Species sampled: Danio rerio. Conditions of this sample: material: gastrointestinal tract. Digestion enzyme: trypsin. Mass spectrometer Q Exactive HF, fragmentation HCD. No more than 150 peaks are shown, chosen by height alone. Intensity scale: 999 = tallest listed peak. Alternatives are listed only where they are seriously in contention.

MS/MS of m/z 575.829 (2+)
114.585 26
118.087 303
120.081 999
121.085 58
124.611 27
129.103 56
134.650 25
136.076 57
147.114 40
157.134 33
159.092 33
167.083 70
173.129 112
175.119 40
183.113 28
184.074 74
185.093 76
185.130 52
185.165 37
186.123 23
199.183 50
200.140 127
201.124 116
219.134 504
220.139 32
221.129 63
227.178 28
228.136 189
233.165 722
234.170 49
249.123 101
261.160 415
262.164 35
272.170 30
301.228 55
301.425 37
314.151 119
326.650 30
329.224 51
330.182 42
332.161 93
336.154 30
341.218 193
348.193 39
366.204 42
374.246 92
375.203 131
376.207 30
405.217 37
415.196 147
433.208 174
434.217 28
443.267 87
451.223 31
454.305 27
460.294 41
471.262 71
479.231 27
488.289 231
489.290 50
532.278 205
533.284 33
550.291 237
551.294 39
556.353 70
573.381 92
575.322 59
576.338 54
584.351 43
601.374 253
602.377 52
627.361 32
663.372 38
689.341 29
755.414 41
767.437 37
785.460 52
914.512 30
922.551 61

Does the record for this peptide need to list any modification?
The answer is no.

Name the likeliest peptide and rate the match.
FILNLPSFTV [0.99]

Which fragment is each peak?
y1 (118.087) | imm. F (120.081) | imm. F M+1 (121.085) | int PS-H2O (167.083) | int PS (185.093) | int IL-CO (199.183) | int LN-CO (200.140) | y2-H2O (201.124) | y2 (219.134) | y2 M+1 (220.139) | int FT-CO (221.129) | int IL (227.178) | int LN (228.136) | a2 (233.165) | a2 M+1 (234.170) | int FT (249.123) | b2 (261.160) | b2 M+1 (262.164) | int PSF-H2O (314.151) | int PSF (332.161) | int ILN (341.218) | y3-H2O (348.193) | y3 (366.204) | b3 (374.246) | int PSFT (433.208) | int ILNL (454.305) | a4 (460.294) | b4-NH3 (471.262) | b4 (488.289) | b4 M+1 (489.290) | y5-H2O (532.278) | y5-H2O M+1 (533.284) | y5 (550.291) | y5 M+1 (551.294) | a5 (573.381) | b5-NH3 (584.351) | b5 (601.374) | b5 M+1 (602.377) | y6 (663.372) | b7 (785.460) | b8-H2O (914.512)

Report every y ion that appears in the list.
y1, y2, y3, y5 and y6.